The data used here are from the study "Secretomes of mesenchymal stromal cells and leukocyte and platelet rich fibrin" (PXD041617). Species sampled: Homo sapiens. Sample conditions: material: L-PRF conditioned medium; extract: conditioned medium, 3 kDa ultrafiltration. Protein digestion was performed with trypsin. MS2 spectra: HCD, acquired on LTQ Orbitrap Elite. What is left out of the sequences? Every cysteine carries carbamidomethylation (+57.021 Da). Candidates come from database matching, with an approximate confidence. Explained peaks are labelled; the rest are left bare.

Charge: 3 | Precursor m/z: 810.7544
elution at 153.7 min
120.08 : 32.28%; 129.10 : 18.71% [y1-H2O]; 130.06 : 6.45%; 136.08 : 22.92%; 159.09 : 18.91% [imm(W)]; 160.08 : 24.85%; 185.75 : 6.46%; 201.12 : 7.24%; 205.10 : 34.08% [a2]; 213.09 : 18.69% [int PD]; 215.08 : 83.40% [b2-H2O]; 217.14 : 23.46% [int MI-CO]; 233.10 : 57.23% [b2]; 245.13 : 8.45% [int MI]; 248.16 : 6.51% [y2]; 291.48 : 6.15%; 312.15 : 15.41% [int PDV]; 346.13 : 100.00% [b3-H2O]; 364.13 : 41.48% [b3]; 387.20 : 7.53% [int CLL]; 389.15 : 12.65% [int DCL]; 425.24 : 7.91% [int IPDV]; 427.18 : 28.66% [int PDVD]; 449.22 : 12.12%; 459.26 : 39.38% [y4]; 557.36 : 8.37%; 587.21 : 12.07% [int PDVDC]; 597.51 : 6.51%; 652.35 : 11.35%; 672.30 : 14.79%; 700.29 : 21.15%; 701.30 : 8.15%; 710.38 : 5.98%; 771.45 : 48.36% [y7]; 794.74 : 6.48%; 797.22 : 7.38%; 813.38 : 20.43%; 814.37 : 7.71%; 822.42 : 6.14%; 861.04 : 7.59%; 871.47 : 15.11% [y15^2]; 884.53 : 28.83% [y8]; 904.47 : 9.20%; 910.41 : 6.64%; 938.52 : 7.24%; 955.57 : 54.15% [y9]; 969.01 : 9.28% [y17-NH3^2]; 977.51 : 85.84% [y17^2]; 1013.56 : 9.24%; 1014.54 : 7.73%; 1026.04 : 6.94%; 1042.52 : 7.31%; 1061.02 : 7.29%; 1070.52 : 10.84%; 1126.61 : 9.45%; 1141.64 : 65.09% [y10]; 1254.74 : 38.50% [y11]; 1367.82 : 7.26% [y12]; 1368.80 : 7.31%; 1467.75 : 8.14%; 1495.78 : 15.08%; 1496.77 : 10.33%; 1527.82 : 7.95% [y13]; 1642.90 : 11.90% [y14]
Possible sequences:
  MTMIPDVDCLLWAIGRVPNTK: firm
Chemical formula: C107H176N28O30S3
Monoisotopic mass: 2429.2269 Da
Mass error: +5.9 ppm
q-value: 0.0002
Neutral mass: 2429.241 Da
Stretches of unproven order: M1-T2, P5-D6, G15-V17, P18-N19, T20-K21